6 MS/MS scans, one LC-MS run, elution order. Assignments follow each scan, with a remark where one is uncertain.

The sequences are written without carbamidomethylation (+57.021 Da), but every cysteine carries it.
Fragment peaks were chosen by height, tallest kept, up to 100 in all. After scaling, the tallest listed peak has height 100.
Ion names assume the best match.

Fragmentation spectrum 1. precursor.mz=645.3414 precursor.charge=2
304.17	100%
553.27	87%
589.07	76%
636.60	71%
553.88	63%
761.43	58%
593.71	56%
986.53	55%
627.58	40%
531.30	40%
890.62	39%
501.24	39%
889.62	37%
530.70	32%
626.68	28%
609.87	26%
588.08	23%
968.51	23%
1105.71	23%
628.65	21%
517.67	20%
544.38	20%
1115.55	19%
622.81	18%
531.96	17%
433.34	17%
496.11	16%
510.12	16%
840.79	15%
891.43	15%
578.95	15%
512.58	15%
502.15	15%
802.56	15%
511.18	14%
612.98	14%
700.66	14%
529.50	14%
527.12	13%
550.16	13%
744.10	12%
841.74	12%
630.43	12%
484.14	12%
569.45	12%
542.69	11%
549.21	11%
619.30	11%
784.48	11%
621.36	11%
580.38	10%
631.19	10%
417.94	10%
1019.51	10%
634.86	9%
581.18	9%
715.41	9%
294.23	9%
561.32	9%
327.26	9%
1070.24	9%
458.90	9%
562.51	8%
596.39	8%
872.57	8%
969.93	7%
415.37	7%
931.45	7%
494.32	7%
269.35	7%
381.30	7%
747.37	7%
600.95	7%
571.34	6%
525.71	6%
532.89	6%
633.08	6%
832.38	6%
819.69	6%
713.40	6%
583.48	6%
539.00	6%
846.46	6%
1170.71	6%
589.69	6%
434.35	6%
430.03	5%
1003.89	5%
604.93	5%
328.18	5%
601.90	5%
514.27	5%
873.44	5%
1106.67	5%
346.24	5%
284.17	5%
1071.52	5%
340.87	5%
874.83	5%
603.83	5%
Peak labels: {"y2": 304.17, "y9^2": 553.27, "y10^2": 589.07, "precursor-18^2": 636.60, "y6": 761.43, "b9": 986.53, "y7": 890.62, "b9-18": 968.51, "y4-17 or y9-18^2": 544.38, "b10": 1115.55, "y3": 433.34, "y7 13C": 891.43, "y4": 561.32, "y6^2": 381.30, "y3 13C": 434.35}
Likeliest peptide: LASQELSKEER
ID confidence: 0.98

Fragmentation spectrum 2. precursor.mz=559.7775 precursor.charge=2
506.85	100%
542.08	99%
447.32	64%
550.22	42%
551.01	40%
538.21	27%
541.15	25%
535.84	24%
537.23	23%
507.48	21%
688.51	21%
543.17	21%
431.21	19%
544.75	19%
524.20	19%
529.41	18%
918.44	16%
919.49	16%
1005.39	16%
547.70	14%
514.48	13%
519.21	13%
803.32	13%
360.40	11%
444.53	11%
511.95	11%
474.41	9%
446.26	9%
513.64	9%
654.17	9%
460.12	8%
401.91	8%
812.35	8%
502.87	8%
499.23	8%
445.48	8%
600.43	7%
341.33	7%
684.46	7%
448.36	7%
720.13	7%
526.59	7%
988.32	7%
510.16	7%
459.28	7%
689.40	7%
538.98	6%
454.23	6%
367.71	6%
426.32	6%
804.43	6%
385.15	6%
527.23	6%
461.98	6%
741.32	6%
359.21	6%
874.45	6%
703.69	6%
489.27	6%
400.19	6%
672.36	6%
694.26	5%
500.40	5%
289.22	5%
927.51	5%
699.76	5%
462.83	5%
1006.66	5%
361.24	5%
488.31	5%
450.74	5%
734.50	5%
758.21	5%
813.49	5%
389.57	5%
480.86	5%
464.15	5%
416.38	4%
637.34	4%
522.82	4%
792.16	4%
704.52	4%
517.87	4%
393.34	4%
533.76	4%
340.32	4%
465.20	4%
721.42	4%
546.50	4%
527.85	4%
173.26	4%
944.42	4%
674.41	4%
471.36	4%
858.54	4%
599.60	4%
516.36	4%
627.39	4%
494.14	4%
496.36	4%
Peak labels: {"y4": 447.32, "b5-18": 541.15, "y6": 688.51, "b4": 431.21, "y8": 918.44, "y9": 1005.39, "y7": 803.32, "y3": 360.40, "b8-18": 812.35, "y4 13C": 448.36, "y6 13C": 689.40, "y7 13C": 804.43, "b7-18": 741.32, "b6": 672.36, "y2": 289.22, "b9-17": 927.51, "b9": 944.42}
Likeliest peptide: ISDDQLSANR
ID confidence: 0.95

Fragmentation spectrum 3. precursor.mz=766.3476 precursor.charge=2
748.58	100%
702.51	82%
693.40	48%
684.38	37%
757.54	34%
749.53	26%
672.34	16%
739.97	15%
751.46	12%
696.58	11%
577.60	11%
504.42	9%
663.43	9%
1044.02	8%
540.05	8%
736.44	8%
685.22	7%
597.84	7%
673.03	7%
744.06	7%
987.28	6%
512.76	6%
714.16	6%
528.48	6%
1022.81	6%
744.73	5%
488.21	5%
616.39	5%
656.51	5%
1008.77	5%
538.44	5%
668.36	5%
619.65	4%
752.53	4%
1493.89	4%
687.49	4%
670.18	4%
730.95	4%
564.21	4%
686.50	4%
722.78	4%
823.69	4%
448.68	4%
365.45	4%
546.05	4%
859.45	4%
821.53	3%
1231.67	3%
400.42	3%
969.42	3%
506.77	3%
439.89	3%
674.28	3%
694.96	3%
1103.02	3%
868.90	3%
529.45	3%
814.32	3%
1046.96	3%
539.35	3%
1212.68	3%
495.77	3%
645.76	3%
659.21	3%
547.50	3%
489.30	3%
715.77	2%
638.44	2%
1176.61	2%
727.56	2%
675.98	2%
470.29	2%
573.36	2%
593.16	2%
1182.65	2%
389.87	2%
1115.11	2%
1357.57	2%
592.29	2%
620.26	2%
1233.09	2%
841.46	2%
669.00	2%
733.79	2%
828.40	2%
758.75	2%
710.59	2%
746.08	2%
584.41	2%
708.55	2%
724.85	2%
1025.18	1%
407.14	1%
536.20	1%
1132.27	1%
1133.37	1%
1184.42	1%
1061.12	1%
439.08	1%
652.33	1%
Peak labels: no ion series assigned
Likeliest peptide: unidentified

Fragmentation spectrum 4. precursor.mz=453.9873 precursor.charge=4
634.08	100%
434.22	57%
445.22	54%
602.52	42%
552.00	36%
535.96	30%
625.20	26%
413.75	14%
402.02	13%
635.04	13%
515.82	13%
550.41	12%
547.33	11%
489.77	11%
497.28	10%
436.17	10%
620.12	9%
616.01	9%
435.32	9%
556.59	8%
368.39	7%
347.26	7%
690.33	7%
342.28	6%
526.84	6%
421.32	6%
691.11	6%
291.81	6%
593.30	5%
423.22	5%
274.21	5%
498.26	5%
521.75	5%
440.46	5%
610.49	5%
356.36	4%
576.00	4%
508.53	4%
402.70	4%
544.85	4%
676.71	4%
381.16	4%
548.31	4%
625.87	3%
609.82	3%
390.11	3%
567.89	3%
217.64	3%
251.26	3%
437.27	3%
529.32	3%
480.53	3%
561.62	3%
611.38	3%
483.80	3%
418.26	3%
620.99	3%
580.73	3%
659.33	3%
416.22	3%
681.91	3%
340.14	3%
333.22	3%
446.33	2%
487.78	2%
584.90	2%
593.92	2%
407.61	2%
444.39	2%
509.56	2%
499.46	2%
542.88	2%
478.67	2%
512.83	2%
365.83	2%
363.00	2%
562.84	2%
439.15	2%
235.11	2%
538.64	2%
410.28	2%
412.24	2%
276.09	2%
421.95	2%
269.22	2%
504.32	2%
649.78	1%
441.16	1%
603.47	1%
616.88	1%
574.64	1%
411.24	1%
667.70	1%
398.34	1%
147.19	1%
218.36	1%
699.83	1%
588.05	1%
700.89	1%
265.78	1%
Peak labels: no ion series assigned
Likeliest peptide: unassigned

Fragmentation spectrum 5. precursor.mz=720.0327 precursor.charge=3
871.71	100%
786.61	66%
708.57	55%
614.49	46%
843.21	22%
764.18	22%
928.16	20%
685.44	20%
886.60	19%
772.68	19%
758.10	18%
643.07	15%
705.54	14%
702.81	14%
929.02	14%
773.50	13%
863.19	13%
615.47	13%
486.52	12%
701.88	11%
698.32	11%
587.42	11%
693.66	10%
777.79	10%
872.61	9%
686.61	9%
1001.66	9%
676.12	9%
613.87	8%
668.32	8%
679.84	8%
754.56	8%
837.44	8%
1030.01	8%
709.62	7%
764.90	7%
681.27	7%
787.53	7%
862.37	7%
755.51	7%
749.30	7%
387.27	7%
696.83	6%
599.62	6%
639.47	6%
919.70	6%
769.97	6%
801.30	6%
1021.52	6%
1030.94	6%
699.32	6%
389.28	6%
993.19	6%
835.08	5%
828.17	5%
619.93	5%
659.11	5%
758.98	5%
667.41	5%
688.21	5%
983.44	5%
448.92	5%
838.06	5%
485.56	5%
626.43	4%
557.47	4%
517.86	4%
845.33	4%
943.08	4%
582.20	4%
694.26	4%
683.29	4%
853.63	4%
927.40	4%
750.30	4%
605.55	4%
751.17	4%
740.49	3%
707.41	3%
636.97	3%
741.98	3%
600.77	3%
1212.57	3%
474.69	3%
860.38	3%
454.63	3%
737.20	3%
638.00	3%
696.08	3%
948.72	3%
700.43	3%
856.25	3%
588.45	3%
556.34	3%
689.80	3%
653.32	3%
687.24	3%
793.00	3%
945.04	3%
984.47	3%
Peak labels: no ion series assigned
Likeliest peptide: no reliable match

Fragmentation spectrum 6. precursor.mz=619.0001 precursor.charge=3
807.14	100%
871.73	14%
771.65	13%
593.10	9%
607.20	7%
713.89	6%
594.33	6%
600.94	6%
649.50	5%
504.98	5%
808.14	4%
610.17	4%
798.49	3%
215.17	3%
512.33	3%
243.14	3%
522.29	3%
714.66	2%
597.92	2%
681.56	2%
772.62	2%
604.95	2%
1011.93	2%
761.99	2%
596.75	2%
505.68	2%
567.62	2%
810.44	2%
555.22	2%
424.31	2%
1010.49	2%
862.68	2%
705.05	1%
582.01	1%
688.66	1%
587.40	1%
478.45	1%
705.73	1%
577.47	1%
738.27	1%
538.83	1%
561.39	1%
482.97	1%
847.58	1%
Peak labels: no ion series assigned
Likeliest peptide: unidentified

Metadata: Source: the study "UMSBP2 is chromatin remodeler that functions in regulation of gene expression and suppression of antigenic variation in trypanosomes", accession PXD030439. The biological material was derived from Trypanosoma brucei. The study examines whether the Trypanosoma brucei zinc-finger protein UMSBP2 acts as a chromatin remodeler. Proteins binding UMSBP2 were captured from cell lysate on an affinity column carrying UMSBP2, eluted with high salt, separated by SDS-PAGE, and gel bands were identified by LC-MS/MS. Recorded for this sample: material: cell lysate; treatment: affinity pull-down with TbUMSBP2 bait; extract: high-salt eluate, SDS-PAGE gel band, tryptic digest. Enzymatic digestion was performed using trypsin. The mass spectrometer used was LTQ Orbitrap, with CID as the fragmentation method. Low-resolution MS/MS; allow 0.5 m/z on fragment masses.